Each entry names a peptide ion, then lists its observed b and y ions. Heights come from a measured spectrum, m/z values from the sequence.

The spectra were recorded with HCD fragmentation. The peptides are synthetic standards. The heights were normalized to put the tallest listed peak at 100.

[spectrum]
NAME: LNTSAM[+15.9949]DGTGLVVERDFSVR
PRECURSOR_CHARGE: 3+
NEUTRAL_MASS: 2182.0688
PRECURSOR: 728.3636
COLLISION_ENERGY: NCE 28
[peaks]
* MZ = 1035.4996, i = 19, assignment = y(19)^2
* MZ = 978.4782, i = 100, assignment = y(18)^2
* MZ = 927.9543, i = 96, assignment = y(17)^2
* MZ = 884.4384, i = 85, assignment = y(16)^2
* MZ = 848.9198, i = 72, assignment = y(15)^2
* MZ = 775.4021, i = 54, assignment = y(14)^2
* MZ = 717.8886, i = 55, assignment = y(13)^2
* MZ = 689.3779, i = 9, assignment = y(12)^2
* MZ = 638.8541, i = 15, assignment = y(11)^2
* MZ = 610.3433, i = 3, assignment = y(10)^2
* MZ = 508.2878, i = 10, assignment = y(4)
* MZ = 504.2671, i = 5, assignment = y(8)^2
* MZ = 487.2511, i = 3, assignment = b(5)
* MZ = 329.1819, i = 15, assignment = b(3)
* MZ = 228.1343, i = 43, assignment = b(2)
* MZ = 175.1190, i = 9, assignment = y(1)

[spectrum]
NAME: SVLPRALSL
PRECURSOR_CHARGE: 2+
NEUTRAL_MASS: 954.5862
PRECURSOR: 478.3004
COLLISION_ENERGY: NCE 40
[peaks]
* MZ = 868.5615, i = 1, assignment = y(8)
* MZ = 824.4988, i = 2, assignment = b(8)
* MZ = 769.4930, i = 46, assignment = y(7)
* MZ = 737.4669, i = 3, assignment = b(7)
* MZ = 656.4090, i = 100, assignment = y(6)
* MZ = 624.3828, i = 3, assignment = b(6)
* MZ = 559.3562, i = 5, assignment = y(5)
* MZ = 553.3456, i = 3, assignment = b(5)
* MZ = 385.2502, i = 1, assignment = y(7)^2
* MZ = 328.7081, i = 2, assignment = y(6)^2
* MZ = 300.1918, i = 1, assignment = b(3)
* MZ = 219.1339, i = 8, assignment = y(2)
* MZ = 187.1077, i = 35, assignment = b(2)
* MZ = 132.1019, i = 9, assignment = y(1)

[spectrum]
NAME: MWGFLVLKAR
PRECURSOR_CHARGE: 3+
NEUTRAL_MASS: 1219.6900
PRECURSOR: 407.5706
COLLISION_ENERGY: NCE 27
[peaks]
* MZ = 699.4875, i = 29, assignment = y(6)
* MZ = 586.4035, i = 73, assignment = y(5)
* MZ = 545.3320, i = 81, assignment = y(9)^2
* MZ = 487.3351, i = 50, assignment = y(4)
* MZ = 452.2924, i = 100, assignment = y(8)^2
* MZ = 423.7816, i = 22, assignment = y(7)^2
* MZ = 374.2510, i = 31, assignment = y(3)
* MZ = 350.2474, i = 38, assignment = y(6)^2
* MZ = 246.1561, i = 17, assignment = y(2)
* MZ = 175.1190, i = 35, assignment = y(1)

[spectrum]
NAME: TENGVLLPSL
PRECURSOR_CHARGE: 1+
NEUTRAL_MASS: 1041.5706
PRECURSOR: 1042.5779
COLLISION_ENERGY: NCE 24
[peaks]
* MZ = 911.4833, i = 13, assignment = b(9)
* MZ = 824.4512, i = 4, assignment = b(8)
* MZ = 812.4876, i = 3, assignment = y(8)
* MZ = 727.3985, i = 100, assignment = b(7)
* MZ = 614.3144, i = 31, assignment = b(6)
* MZ = 542.3548, i = 7, assignment = y(5)
* MZ = 501.2303, i = 11, assignment = b(5)
* MZ = 429.2708, i = 21, assignment = y(4)
* MZ = 402.1619, i = 2, assignment = b(4)
* MZ = 345.1405, i = 1, assignment = b(3)
* MZ = 316.1867, i = 22, assignment = y(3)

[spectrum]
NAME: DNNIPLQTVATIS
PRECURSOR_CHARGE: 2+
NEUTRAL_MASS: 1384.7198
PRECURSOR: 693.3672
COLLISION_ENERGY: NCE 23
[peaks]
* MZ = 1167.6005, i = 23, assignment = b(11)
* MZ = 1066.5527, i = 13, assignment = b(10)
* MZ = 1042.6143, i = 5, assignment = y(10)
* MZ = 995.5156, i = 11, assignment = b(9)
* MZ = 929.5302, i = 62, assignment = y(9)
* MZ = 896.4472, i = 7, assignment = b(8)
* MZ = 795.3995, i = 10, assignment = b(7)
* MZ = 719.3934, i = 3, assignment = y(7)
* MZ = 667.3409, i = 4, assignment = b(6)
* MZ = 591.3348, i = 9, assignment = y(6)
* MZ = 457.2041, i = 100, assignment = b(4)
* MZ = 391.2187, i = 6, assignment = y(4)
* MZ = 344.1201, i = 74, assignment = b(3)
* MZ = 320.1816, i = 7, assignment = y(3)
* MZ = 230.0771, i = 29, assignment = b(2)
* MZ = 219.1339, i = 24, assignment = y(2)

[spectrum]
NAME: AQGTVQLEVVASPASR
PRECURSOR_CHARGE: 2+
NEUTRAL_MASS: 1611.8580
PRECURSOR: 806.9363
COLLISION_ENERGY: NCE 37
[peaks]
* MZ = 1413.7697, i = 29, assignment = y(14)
* MZ = 1356.7482, i = 6, assignment = y(13)
* MZ = 1255.7004, i = 33, assignment = y(12)
* MZ = 1156.6321, i = 82, assignment = y(11)
* MZ = 1028.5735, i = 81, assignment = y(10)
* MZ = 915.4894, i = 100, assignment = y(9)
* MZ = 827.4258, i = 1, assignment = b(8)
* MZ = 786.4468, i = 72, assignment = y(8)
* MZ = 698.3832, i = 3, assignment = b(7)
* MZ = 687.3784, i = 72, assignment = y(7)
* MZ = 588.3100, i = 64, assignment = y(6)
* MZ = 585.2991, i = 3, assignment = b(6)
* MZ = 517.2729, i = 40, assignment = y(5)
* MZ = 457.2405, i = 8, assignment = b(5)
* MZ = 430.2408, i = 47, assignment = y(4)
* MZ = 358.1721, i = 14, assignment = b(4)
* MZ = 333.1881, i = 2, assignment = y(3)
* MZ = 262.1510, i = 5, assignment = y(2)
* MZ = 257.1244, i = 15, assignment = b(3)
* MZ = 200.1030, i = 50, assignment = b(2)
* MZ = 175.1190, i = 21, assignment = y(1)

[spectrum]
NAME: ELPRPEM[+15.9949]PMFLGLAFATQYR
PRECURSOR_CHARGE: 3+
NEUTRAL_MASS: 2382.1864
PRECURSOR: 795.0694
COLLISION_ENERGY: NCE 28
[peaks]
* MZ = 1414.6858, i = 9, assignment = b(12)
* MZ = 1357.6643, i = 5, assignment = b(11)
* MZ = 1286.6892, i = 16, assignment = y(11)
* MZ = 1244.5802, i = 15, assignment = b(10)
* MZ = 1139.6207, i = 20, assignment = y(10)
* MZ = 1097.5118, i = 14, assignment = b(9)
* MZ = 1071.0371, i = 9, assignment = y(18)^2
* MZ = 1026.5367, i = 72, assignment = y(9)
* MZ = 969.5153, i = 18, assignment = y(8)
* MZ = 873.4413, i = 4, assignment = b(15)^2
* MZ = 869.4186, i = 28, assignment = b(7)
* MZ = 856.4312, i = 86, assignment = y(7)
* MZ = 799.9071, i = 18, assignment = b(14)^2
* MZ = 785.3940, i = 100, assignment = y(6)
* MZ = 764.3885, i = 18, assignment = b(13)^2
* MZ = 757.8948, i = 1, assignment = y(13)^2
* MZ = 722.3832, i = 3, assignment = b(6)
* MZ = 707.8465, i = 43, assignment = b(12)^2
* MZ = 679.3358, i = 19, assignment = b(11)^2
* MZ = 638.3256, i = 48, assignment = y(5)
* MZ = 622.7938, i = 37, assignment = b(10)^2
* MZ = 567.2885, i = 37, assignment = y(4)
* MZ = 549.2595, i = 20, assignment = b(9)^2
* MZ = 496.2878, i = 5, assignment = b(4)
* MZ = 483.7393, i = 12, assignment = b(8)^2
* MZ = 466.2408, i = 11, assignment = y(3)
* MZ = 435.2129, i = 10, assignment = b(7)^2
* MZ = 393.2007, i = 2, assignment = y(6)^2
* MZ = 338.1823, i = 11, assignment = y(2)
* MZ = 243.1339, i = 10, assignment = b(2)
* MZ = 175.1190, i = 9, assignment = y(1)

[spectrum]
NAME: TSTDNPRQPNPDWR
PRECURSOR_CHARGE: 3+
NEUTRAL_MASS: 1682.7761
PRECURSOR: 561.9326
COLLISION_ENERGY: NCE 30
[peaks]
* MZ = 791.8715, i = 36, assignment = y(13)^2
* MZ = 784.3737, i = 16, assignment = y(6)
* MZ = 748.3555, i = 100, assignment = y(12)^2
* MZ = 697.8316, i = 42, assignment = y(11)^2
* MZ = 640.3182, i = 49, assignment = y(10)^2
* MZ = 583.2967, i = 61, assignment = y(9)^2
* MZ = 573.2780, i = 31, assignment = y(4)
* MZ = 556.2599, i = 30, assignment = b(10)^2
* MZ = 534.7703, i = 10, assignment = y(8)^2
* MZ = 476.2252, i = 8, assignment = y(3)
* MZ = 405.1616, i = 5, assignment = b(4)
* MZ = 392.6905, i = 13, assignment = y(6)^2
* MZ = 361.1983, i = 83, assignment = y(2)
* MZ = 287.1426, i = 6, assignment = y(4)^2
* MZ = 189.0870, i = 38, assignment = b(2)
* MZ = 175.1190, i = 14, assignment = y(1)

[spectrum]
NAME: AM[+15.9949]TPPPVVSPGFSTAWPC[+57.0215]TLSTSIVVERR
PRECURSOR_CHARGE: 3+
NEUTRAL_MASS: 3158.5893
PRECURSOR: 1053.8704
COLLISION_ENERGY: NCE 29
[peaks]
* MZ = 1471.2656, i = 19, assignment = y(27)^2
* MZ = 1420.7577, i = 57, assignment = y(12)
* MZ = 1420.7418, i = 57, assignment = y(26)^2
* MZ = 1372.2155, i = 100, assignment = y(25)^2
* MZ = 1323.6891, i = 69, assignment = y(24)^2
* MZ = 1275.1627, i = 7, assignment = y(23)^2
* MZ = 1225.6284, i = 31, assignment = y(22)^2
* MZ = 1176.0942, i = 63, assignment = y(21)^2
* MZ = 1132.5782, i = 43, assignment = y(20)^2
* MZ = 1084.0519, i = 5, assignment = y(19)^2
* MZ = 852.4485, i = 9, assignment = y(14)^2
* MZ = 809.4226, i = 7, assignment = b(8)
* MZ = 759.4089, i = 18, assignment = y(13)^2
* MZ = 710.3542, i = 4, assignment = b(7)
* MZ = 514.2330, i = 5, assignment = b(5)
* MZ = 480.2853, i = 7, assignment = y(8)^2
* MZ = 417.1802, i = 4, assignment = b(4)
* MZ = 331.2201, i = 9, assignment = y(2)
* MZ = 320.1275, i = 24, assignment = b(3)
* MZ = 219.0798, i = 43, assignment = b(2)
* MZ = 175.1190, i = 9, assignment = y(1)

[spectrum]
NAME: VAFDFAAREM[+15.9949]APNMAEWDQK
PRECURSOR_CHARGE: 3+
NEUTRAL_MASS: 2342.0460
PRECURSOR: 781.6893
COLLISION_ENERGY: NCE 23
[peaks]
* MZ = 1225.5670, i = 14, assignment = b(11)
* MZ = 1122.4961, i = 28, assignment = y(19)^2
* MZ = 1118.4935, i = 25, assignment = y(9)
* MZ = 1086.9775, i = 100, assignment = y(18)^2
* MZ = 1013.4433, i = 61, assignment = y(17)^2
* MZ = 955.9298, i = 48, assignment = y(16)^2
* MZ = 882.3956, i = 50, assignment = y(15)^2
* MZ = 846.8771, i = 32, assignment = y(14)^2
* MZ = 811.3585, i = 7, assignment = y(13)^2
* MZ = 776.3574, i = 55, assignment = y(6)
* MZ = 595.2690, i = 7, assignment = y(10)^2
* MZ = 577.7686, i = 9, assignment = b(10)^2
* MZ = 559.7504, i = 52, assignment = y(9)^2
* MZ = 504.2509, i = 7, assignment = b(9)^2
* MZ = 433.2082, i = 20, assignment = b(4)
* MZ = 318.1812, i = 9, assignment = b(3)
* MZ = 275.1714, i = 14, assignment = y(2)
* MZ = 171.1128, i = 42, assignment = b(2)
* MZ = 147.1128, i = 5, assignment = y(1)

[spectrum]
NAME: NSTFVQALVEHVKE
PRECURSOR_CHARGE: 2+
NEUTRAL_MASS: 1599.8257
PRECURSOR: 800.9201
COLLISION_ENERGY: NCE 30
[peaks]
* MZ = 1399.7579, i = 17, assignment = y(12)
* MZ = 1325.6848, i = 9, assignment = b(12)
* MZ = 1298.7103, i = 47, assignment = y(11)
* MZ = 1151.6418, i = 100, assignment = y(10)
* MZ = 1052.5735, i = 92, assignment = y(9)
* MZ = 924.5149, i = 84, assignment = y(8)
* MZ = 861.4465, i = 7, assignment = b(8)
* MZ = 853.4778, i = 39, assignment = y(7)
* MZ = 748.3624, i = 10, assignment = b(7)
* MZ = 743.8986, i = 7, assignment = y(13)^2
* MZ = 740.3937, i = 56, assignment = y(6)
* MZ = 700.3826, i = 21, assignment = y(12)^2
* MZ = 649.8588, i = 16, assignment = y(11)^2
* MZ = 641.3253, i = 56, assignment = y(5)
* MZ = 576.3246, i = 12, assignment = y(10)^2
* MZ = 549.2667, i = 21, assignment = b(5)
* MZ = 512.2827, i = 51, assignment = y(4)
* MZ = 450.1983, i = 34, assignment = b(4)
* MZ = 375.2238, i = 17, assignment = y(3)
* MZ = 303.1299, i = 31, assignment = b(3)
* MZ = 276.1554, i = 59, assignment = y(2)
* MZ = 202.0822, i = 62, assignment = b(2)
* MZ = 148.0604, i = 30, assignment = y(1)

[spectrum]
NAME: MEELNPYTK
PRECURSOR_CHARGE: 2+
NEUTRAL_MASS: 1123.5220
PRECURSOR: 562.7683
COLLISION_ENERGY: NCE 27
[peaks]
* MZ = 993.4888, i = 54, assignment = y(8)
* MZ = 978.4237, i = 1, assignment = b(8)
* MZ = 864.4462, i = 100, assignment = y(7)
* MZ = 735.4036, i = 31, assignment = y(6)
* MZ = 622.3195, i = 27, assignment = y(5)
* MZ = 617.2599, i = 5, assignment = b(5)
* MZ = 508.2766, i = 41, assignment = y(4)
* MZ = 503.2170, i = 5, assignment = b(4)
* MZ = 497.2480, i = 1, assignment = y(8)^2
* MZ = 411.2238, i = 2, assignment = y(3)
* MZ = 390.1329, i = 22, assignment = b(3)
* MZ = 261.0904, i = 57, assignment = b(2)
* MZ = 248.1605, i = 7, assignment = y(2)
* MZ = 147.1128, i = 7, assignment = y(1)

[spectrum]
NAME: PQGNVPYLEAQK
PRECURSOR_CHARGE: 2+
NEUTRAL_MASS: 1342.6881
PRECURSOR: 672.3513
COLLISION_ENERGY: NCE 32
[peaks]
* MZ = 1246.6426, i = 6, assignment = y(11)
* MZ = 1118.5841, i = 34, assignment = y(10)
* MZ = 1061.5626, i = 5, assignment = y(9)
* MZ = 947.5197, i = 9, assignment = y(8)
* MZ = 869.4516, i = 6, assignment = b(8)
* MZ = 848.4512, i = 100, assignment = y(7)
* MZ = 756.3675, i = 5, assignment = b(7)
* MZ = 751.3985, i = 8, assignment = y(6)
* MZ = 588.3351, i = 14, assignment = y(5)
* MZ = 496.2514, i = 32, assignment = b(5)
* MZ = 475.2511, i = 18, assignment = y(4)
* MZ = 424.7292, i = 5, assignment = y(7)^2
* MZ = 397.1830, i = 30, assignment = b(4)
* MZ = 346.2085, i = 20, assignment = y(3)
* MZ = 283.1401, i = 20, assignment = b(3)
* MZ = 275.1714, i = 8, assignment = y(2)
* MZ = 226.1186, i = 64, assignment = b(2)
* MZ = 147.1128, i = 25, assignment = y(1)